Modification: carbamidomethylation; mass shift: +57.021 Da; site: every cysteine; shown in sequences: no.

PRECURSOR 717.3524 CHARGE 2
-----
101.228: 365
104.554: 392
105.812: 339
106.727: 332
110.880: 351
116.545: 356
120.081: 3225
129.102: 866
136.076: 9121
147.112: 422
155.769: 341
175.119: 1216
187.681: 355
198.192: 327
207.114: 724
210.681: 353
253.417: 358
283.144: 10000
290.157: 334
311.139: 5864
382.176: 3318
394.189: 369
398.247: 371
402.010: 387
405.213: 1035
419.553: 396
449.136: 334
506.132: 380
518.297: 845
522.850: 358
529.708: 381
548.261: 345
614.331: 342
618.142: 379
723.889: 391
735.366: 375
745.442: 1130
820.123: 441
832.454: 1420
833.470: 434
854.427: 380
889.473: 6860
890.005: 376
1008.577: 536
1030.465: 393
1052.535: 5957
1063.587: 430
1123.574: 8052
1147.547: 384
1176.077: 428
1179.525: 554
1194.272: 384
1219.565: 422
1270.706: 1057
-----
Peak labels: y1+ (175.119) | y3+ (405.213) | y4+ (518.297) | y7+ (832.454) | y8+ (889.473) | y9+ (1052.535) | y10+ (1123.574) | b2+ (311.139) | b3+ (382.176) | a2+ (283.144) | Imm-F (120.081) | Imm-Y (136.076)
Shortlist:
1) YFAYGSNLLTER (confidence 0.99)
Modified residues: none
Formula: C66H96N16O20
Protein match: Gamma-glutamylcyclotransferase (GGCT, O75223)
Location: 19-30
Neutral mass: 1432.690 Da
Residues the ladder does not order: Y1-F2, S6-L8, T10-E11

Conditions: organism=Homo sapiens. Peptides were fragmented with HCD.